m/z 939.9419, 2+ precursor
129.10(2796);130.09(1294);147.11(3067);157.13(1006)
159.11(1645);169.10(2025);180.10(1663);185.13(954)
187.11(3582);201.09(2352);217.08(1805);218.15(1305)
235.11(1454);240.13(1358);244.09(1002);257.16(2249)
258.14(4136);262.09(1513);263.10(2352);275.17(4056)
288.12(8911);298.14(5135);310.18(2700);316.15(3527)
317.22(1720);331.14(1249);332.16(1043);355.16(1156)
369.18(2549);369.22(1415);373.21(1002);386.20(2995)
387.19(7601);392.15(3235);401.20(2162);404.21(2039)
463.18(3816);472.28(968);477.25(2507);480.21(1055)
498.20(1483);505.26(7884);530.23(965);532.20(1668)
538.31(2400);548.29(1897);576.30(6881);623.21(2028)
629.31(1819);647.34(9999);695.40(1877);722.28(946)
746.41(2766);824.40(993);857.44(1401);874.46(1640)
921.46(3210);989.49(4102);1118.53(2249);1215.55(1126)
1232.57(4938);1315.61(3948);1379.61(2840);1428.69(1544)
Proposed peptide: VSEAIM(ox)NEDQVAATEQK 0.99
Modified residues: oxidation on M6 | Calculated mass: 1877.8677 Da | Mass error: +0.8 ppm | Intensity explained: 69% | Backbone bonds with an ion: 14 of 16 | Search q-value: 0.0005 | Protein match: Oxysterol-binding protein (LOC118280987, A0A9R0F2M0) | Location: 657-673 | Species: Spodoptera frugiperda | Neutral mass: 1877.869 Da | Residues whose order the peaks leave open: V1-S2, M6-N7
Ion assignments:
  147.11 y1 +K
  275.17 y2 +Q
  404.21 y3 +E
  505.26 y4 +T
  576.30 y5 +A
  647.34 y6 +A
  746.41 y7 +V
  874.46 y8 +Q
  989.49 y9 +D
  1118.53 y10 +E
  1379.61 y12 +M(ox)N
  187.11 b2 +VS
  316.15 b3 +E
  387.19 b4 +A
  129.10 y1-H2O
  130.09 y1-NH3
  257.16 y2-H2O
  258.14 y2-NH3
  386.20 y3-H2O
  857.44 y8-NH3
  1215.55 y11-NH3
  1315.61 y12-CH4SO
  1428.69 y13-CH4SO
  169.10 b2-H2O
  298.14 b3-H2O
  369.18 b4-H2O
  159.11 a2
  157.13 int(AI-CO)
  185.13 int(AI)
  201.09 int(EA)
  217.08 int(SE)
  244.09 int(NE)
  262.09 int(M(ox)N)
  288.12 int(SEA)
  332.16 int(AIM(ox))
  401.20 int(SEAI)

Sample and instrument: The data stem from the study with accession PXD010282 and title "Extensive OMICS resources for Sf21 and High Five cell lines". The study covers Spodoptera frugiperda and Trichoplusia ni. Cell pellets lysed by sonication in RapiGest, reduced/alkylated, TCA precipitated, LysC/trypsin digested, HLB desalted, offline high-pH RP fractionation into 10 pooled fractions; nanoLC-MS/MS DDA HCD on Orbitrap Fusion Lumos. Sample details: strain: Sf21; material: cells; extract: tryptic peptides, high pH reversed-phase prefractionated; method: MaxQuant Andromeda peak list, HCD FTMS. Peptides were generated by digestion with trypsin. Fragment m/z values are singly charged equivalents where a charge could be assigned, and as recorded otherwise.